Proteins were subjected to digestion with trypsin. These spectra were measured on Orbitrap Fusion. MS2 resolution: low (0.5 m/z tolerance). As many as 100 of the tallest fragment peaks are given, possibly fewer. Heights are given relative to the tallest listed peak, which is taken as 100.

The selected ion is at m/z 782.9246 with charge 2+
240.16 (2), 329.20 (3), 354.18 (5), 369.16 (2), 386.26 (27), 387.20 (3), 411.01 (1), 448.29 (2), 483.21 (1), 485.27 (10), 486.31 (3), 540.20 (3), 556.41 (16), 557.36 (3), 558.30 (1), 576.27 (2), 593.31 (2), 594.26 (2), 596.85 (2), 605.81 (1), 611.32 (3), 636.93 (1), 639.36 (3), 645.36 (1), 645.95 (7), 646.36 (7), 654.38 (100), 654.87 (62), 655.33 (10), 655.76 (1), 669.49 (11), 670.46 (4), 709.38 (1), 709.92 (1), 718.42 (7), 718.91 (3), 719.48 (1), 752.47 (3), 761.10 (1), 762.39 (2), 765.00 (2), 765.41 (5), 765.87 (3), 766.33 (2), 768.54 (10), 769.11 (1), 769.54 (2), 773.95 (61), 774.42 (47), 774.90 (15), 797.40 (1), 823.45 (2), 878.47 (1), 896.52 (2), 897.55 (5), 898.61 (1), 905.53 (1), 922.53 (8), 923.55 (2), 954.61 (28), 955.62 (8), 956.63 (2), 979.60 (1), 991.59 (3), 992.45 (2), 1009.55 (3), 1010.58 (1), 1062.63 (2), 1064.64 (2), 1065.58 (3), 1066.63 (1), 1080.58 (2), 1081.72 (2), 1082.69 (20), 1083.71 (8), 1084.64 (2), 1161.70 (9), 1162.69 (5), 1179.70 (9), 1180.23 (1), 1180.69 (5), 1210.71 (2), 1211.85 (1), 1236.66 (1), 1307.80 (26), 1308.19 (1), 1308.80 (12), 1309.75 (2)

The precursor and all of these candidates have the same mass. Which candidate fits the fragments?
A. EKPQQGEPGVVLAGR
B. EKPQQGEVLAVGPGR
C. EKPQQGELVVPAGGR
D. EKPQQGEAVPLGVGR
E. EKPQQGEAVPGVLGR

Candidate B: EKPQQGEVLAVGPGR. Count of matched b and y ions: 12 for A, 23 for B, 15 for C, 13 for D and 13 for E.

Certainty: 0.99
Assigned peaks:
240.16 b2-H2O
329.20 y3
386.26 y4
387.20 y4 M+1
485.27 y5
486.31 y5 M+1
556.41 y6
557.36 y6 M+1
611.32 b5
654.38 y13(2+)
669.49 y7
670.46 y7 M+1
718.42 y14(2+)
768.54 y8
773.95 precursor-H2O(2+)
897.55 y9
898.61 y9 M+1
954.61 y10
955.62 y10 M+1
991.59 b9-H2O
992.45 b9-H2O M+1
1009.55 b9
1010.58 b9 M+1
1065.58 y11-NH3
1066.63 y11-NH3 M+1
1080.58 b10
1081.72 b10 M+1
1082.69 y11
1083.71 y11 M+1
1161.70 b11-H2O
1179.70 b11
1210.71 y12
1211.85 y12 M+1
1307.80 y13